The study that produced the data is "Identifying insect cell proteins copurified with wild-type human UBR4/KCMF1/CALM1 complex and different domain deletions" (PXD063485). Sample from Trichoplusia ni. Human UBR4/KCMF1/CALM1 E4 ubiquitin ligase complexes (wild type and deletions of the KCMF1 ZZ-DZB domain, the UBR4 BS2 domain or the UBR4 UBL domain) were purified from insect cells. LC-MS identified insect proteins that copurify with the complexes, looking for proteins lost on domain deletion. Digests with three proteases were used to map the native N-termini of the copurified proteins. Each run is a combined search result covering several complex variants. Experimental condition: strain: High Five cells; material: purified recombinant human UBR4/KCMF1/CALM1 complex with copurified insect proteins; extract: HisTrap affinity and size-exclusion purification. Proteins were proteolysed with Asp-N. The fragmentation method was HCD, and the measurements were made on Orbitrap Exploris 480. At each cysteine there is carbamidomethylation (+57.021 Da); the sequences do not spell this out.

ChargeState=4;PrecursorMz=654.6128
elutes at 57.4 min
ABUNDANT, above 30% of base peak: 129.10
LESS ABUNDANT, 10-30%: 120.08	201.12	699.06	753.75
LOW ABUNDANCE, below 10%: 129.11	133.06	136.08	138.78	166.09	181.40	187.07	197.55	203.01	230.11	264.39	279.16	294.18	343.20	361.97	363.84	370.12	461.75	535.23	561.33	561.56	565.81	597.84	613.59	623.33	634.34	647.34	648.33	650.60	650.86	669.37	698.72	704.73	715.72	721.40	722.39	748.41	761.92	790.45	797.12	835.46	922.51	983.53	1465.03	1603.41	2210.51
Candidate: DLKPPEKNDLKTDKIEIKSEKF
Confidence: good
Other possibilities: none close
Calculated monoisotopic mass: 2614.4218 Da
Precursor mass error: +0.1 ppm
Matched intensity: 24%
Backbone bonds with an ion: 7 of 21
Protein: Uncharacterized protein LOC113496134 (LOC113496134, A0A7E5VRY9)
Protein positions: 850-871
Taxon: Trichoplusia ni
Observed mass: 2614.422 Da
Residues the ladder does not order: D1-K3, P5-N8, D9-K11, T12-D13, K14-E20
Fragment matches: 120.08 [imm. F], 166.09 [y1], 201.12 [a2], 294.18 [y2], 461.75 [b8 2+], 561.33 [y9 2+], 669.37 [y11 2+], 721.40 [y18 3+], 753.75 [y19 3+], 790.45 [b7-H2O], 922.51 [b8]